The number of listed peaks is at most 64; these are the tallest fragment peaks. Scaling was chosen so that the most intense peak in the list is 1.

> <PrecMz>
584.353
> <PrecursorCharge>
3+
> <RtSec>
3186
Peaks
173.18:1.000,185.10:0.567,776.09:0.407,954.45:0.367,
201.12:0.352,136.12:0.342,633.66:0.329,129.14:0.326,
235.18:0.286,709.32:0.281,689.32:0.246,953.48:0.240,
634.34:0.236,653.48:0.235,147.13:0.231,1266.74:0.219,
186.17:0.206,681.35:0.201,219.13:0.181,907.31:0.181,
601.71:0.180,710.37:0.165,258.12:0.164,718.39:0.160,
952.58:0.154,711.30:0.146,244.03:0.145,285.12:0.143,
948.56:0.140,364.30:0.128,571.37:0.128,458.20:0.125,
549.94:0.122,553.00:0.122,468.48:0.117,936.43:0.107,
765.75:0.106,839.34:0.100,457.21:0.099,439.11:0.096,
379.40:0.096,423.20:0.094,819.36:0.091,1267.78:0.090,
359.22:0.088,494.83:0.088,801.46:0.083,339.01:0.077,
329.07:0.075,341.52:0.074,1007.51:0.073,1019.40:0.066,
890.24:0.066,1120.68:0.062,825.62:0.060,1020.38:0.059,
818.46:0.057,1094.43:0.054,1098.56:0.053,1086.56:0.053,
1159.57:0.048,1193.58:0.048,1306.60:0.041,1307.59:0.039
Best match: TVGVQPAADGKGVIVVLK (confidence 99%)
Modifications: none
Calculated mass: 1750.0353 Da
Protein: Large ribosomal subunit protein eL28 (rpl28.S, Q66KV6)
Location: 48-65
Measured neutral mass: 1750.037 Da
Fragment matches:
173.18: a2+
776.09: y16++
201.12: b2+
633.66: y13++
129.14: y1-H2O+
653.48: y6-NH3+ or b7+
147.13: y1+
1266.74: y13+
258.12: b3+
364.30: y7++
571.37: y5+
458.20: y4+
549.94: y11++
839.34: b9+
457.21: y9++ or a5+
423.20: y13+++
1267.78: y13+ isotope
359.22: y3+
1007.51: b11-NH3+
825.62: y17++
1098.56: y11+

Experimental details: Material from Xenopus laevis was analysed. The study asks why the histone variant H3.3, and in particular its serine 31, is required for Xenopus gastrulation. Biotinylated H3.3 N-terminal tail peptides (wild type, S31A, phospho-mimic S31D) were used as baits in pull-downs from interphase or mitotic Xenopus egg extracts to identify proteins attracted or repelled by the S31 change. Recorded for this sample: material: egg extract; extract: biotinylated H3.3 N-terminal tail peptide pull-down, streptavidin beads. Proteins were digested with trypsin. MS2 spectra: HCD, acquired on Orbitrap Fusion. Fragments were measured at unit resolution, so match them within 0.5 m/z.